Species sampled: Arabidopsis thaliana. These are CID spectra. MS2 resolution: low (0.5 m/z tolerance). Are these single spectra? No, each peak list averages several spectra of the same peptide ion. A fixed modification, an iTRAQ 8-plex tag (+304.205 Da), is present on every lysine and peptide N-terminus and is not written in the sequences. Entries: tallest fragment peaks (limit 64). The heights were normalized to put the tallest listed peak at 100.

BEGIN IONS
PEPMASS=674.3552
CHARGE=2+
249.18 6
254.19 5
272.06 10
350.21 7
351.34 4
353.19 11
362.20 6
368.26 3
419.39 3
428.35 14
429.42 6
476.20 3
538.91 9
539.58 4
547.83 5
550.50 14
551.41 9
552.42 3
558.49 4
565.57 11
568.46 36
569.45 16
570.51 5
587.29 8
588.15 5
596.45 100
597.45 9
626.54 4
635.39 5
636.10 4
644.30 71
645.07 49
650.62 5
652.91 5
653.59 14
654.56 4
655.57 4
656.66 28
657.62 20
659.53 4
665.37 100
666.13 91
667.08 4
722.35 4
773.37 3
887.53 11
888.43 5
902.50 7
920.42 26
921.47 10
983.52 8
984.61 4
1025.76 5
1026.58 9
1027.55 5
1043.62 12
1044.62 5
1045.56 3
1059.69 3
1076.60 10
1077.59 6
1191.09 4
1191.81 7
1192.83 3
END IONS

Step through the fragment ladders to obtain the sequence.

Precursor m/z = 674.3552, charge = 2+, neutral mass = 1346.696 Da.

y series, read from the C-terminus, starting from water plus a proton (19.018):
y2 272.06: +253.04 = a mass that would fit P + R
y3 428.35: +156.29 = R
y5 644.30: +215.95 = a mass that would fit C + L/I, or D + T, or E + S
Last y ion to whole peptide (MH+): 703.40 = a stretch of undetermined residues

b-ion ladder, read starting at the N-terminus, from a single proton (1.007):
b1 362.20: +361.19 = G with the terminal +304.21
b2 419.39: +57.19 = G
b3 476.20: +56.81 = G
b? 920.42: +444.22 = a stretch of undetermined residues
b? 1076.60: +156.18 = R
The gap from the last b ion to the whole peptide (MH+, less water) is 253.09, which corresponds to a mass that would fit P + R

The complement of y 644.30 lies 228.21 from b 476.20: a mass that would fit D + L/I, or E + V, or M + P, or N + N

From these steps alone: GGG{228.21}{215.95}R{253.04}.

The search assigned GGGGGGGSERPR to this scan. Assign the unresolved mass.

- GGGG: calculated 228.086, observed 228.21
- SE: calculated 216.075, observed 215.95
- PR: calculated 253.154, observed 253.04
Its calculated mass is 1346.696 Da, and the precursor gives 1346.696.

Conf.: very high, 99%
Peak labels: 665.37 is precursor-H2O++ | 644.30 is y_5 | 920.42 is b_9 | 428.35 is y_3 | 921.47 is b_9 M+1 | 272.06 is y_2 | 1076.60 is b_10 | 538.91 is b_10++ | 587.29 is b_11++ | 902.50 is b_9-H2O | 362.20 is b_1 | 1077.59 is b_10 M+1 | 429.42 is y_3 M+1 | 254.19 is y_2-H2O | 773.37 is b_8-H2O | 476.20 is b_3 | 419.39 is b_2